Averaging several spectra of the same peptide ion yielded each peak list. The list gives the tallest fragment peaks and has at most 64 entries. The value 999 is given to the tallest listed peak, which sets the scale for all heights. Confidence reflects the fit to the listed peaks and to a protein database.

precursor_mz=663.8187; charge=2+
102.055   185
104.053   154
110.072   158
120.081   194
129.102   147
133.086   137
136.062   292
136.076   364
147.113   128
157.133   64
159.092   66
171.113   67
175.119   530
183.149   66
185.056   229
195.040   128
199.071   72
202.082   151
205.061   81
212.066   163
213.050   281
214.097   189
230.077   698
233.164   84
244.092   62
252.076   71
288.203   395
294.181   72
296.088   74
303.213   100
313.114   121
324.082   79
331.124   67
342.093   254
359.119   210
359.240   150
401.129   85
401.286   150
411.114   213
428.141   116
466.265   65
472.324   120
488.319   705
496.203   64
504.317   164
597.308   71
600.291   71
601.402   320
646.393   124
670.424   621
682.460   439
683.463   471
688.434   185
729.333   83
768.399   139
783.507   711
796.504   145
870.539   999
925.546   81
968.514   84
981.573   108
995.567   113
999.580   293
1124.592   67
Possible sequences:
1. DNESLS[Phospho]LSILR (prob. 0.99)
Calculated mass: 1325.6228 Da
Bond coverage: 8 of 10
Protein match: Ribonuclease E (rne, P21513)
Residues: 415-425
Organism: Escherichia coli
Order not shown by the fragments: D1-N2, S4-L5
Fragment matches: {"y1": 175.119, "y2": 288.203, "y3": 401.286, "y4": 488.319, "y5": 601.402, "y6": 768.399, "y8": 968.514, "b2": 230.077, "b3": 359.119, "y6-H3PO4": 670.424, "y7-H3PO4": 783.507, "y8-H3PO4": 870.539, "y9-H3PO4": 999.580, "b2-H2O": 212.066, "b2-NH3": 213.050, "b3-NH3": 342.093, "b4-H2O": 428.141, "a2": 202.082, "a3": 331.124, "int. NE": 244.092, "E immonium": 102.055}

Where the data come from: The specimen is from Escherichia coli. Fragmentation method: HCD.